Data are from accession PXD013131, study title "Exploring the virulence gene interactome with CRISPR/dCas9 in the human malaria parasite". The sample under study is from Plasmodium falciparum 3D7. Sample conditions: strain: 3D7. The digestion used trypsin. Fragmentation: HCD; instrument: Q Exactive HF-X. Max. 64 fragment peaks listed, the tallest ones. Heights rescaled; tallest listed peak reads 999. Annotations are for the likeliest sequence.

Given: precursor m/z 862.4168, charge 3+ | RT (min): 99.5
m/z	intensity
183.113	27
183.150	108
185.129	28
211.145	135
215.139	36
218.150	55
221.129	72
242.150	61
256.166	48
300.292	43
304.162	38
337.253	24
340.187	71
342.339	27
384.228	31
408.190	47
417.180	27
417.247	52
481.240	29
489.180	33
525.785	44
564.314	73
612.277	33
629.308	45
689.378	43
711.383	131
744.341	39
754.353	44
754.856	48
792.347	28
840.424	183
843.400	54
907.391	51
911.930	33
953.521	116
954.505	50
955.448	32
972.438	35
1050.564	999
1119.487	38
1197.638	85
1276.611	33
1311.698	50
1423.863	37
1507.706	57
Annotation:
  304.162 y2
  417.247 y3
  564.314 y4
  711.383 y5
  840.424 y6
  953.521 y7
  1050.564 y8
  525.785 y8^2+
  1197.638 y9
  256.166 b3
  384.228 b4
  629.308 b6
  744.341 b7
  843.400 b8
  972.438 b9
  481.240 b5-NH3
  612.277 b6-NH3
  183.150 int(PL-CO)
  185.129 int(AI)
  211.145 int(PL)
  242.150 int(IQ)
  340.187 int(PLE)
  489.180 int(QNMD)
Interpretation: AAIQNMDVESTNNFPLEFFIER
How sure: 0.99
Not ruled out: none found
Mods: none | Formula: C115H173N29O37S | Matched intensity: 73% | Neutral mass: 2584.229 Da